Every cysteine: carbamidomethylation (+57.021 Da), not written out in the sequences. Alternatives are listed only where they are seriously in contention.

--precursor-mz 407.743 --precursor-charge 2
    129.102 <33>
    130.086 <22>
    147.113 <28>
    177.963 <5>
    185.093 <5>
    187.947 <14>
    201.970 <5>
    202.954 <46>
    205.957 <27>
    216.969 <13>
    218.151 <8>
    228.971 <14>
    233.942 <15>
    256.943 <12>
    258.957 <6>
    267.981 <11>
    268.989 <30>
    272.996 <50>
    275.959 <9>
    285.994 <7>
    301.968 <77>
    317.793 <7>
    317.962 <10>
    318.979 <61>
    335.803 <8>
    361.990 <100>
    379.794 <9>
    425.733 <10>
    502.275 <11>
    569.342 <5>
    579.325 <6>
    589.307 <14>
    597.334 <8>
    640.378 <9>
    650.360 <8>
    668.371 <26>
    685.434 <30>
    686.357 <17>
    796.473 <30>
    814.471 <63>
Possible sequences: {"ETRPLAK": "90%"}
PTMs: none
Elemental formula: C35H63N11O11
Monoisotopic mass: 813.4709 Da
Explained intensity: 28%
Bonds covered: 3 of 6
Precursor neutral mass: 813.471 Da
Stretches of unproven order: T2-L5
Explained peaks:
- 129.102: y1-H2O
- 130.086: y1-NH3
- 147.113: y1
- 218.151: y2
- 569.342: a5
- 579.325: b5-H2O
- 597.334: b5
- 640.378: a6
- 650.360: b6-H2O
- 668.371: b6
- 685.434: y6
- 814.471: parent

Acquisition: Digestion enzyme: trypsin. The spectra were recorded on Orbitrap Fusion. Fragments with a clear isotope pattern were recalculated as singly charged ions.